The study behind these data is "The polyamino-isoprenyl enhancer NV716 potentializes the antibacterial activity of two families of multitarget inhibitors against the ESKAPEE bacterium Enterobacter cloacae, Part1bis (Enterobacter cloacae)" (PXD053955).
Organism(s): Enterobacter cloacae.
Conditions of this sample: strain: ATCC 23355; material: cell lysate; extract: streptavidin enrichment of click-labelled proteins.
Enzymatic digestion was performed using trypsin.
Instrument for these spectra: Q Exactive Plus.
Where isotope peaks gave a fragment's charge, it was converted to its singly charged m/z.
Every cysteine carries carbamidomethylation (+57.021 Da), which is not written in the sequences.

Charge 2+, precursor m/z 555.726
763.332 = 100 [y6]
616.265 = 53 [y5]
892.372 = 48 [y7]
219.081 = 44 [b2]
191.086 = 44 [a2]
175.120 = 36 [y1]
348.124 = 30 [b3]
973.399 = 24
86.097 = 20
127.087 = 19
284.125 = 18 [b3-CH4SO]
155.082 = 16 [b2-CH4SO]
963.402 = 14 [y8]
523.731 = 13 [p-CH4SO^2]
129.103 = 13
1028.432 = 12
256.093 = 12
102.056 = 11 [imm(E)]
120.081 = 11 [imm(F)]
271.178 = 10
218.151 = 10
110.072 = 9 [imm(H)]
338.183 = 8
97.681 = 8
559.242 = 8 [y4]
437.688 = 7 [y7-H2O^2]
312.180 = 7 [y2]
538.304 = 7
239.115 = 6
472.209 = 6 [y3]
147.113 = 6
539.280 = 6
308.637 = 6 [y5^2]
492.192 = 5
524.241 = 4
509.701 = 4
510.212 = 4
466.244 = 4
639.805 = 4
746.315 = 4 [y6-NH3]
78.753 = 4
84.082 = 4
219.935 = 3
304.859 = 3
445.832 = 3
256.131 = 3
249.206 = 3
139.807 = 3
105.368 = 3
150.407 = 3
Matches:
1. M[Oxidation]AEFGSCHR (confident, 99%)
PTMs: oxidation on M1
Molecular formula: C44H67N15O15S2
Explained intensity: 69%
Residues the ladder does not order: none